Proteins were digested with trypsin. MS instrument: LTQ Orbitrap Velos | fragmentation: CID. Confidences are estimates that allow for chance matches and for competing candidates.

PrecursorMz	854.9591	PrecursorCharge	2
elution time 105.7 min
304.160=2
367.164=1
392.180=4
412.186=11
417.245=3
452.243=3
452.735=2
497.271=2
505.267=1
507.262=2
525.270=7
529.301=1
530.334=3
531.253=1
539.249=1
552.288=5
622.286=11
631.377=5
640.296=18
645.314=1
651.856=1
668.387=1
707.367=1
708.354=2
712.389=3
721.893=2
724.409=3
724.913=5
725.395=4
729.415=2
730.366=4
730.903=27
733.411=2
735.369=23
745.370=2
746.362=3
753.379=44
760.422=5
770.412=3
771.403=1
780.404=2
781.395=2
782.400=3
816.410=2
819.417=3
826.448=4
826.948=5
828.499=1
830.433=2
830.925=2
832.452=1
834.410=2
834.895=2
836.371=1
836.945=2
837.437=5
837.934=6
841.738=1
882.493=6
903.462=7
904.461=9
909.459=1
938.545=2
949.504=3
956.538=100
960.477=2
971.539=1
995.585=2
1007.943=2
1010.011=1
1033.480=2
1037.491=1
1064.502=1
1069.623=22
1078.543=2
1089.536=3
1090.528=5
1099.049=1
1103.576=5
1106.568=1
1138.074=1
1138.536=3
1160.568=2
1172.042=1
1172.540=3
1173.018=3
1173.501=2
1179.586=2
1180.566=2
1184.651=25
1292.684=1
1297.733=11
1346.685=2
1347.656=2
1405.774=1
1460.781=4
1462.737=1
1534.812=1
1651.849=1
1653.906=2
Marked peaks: y2 304.160 | y3 417.245 | y4 530.334 | y5 631.377 | y6 760.422 | y8 956.538 | y9 1069.623 | y10 1184.651 | y11 1297.733 | y12 1460.781 | y12 2+ 730.903 | b3 412.186 | b4 525.270 | b5 640.296 | b6 753.379 | b8 949.504 | b9 1078.543 | b10 1179.586 | b11 1292.684 | b12 1405.774 | b13 1534.812 | y12-H2O 2+ 721.893 | b4-H2O 507.262 | b5-H2O 622.286 | b6-H2O 735.369 | int(YLD) 392.180 | int(YLDL) 505.267 | int(FYLD) 539.249
Likeliest peptide: TFYLDLPVETLLER (prob. 99%)
Mods: none
Error: -2.7 ppm
Intensity explained: 66%
Backbone bonds with an ion: 11 of 13
Precursor neutral mass: 1707.904 Da
Order not shown by the fragments: T1-F2, P7-V8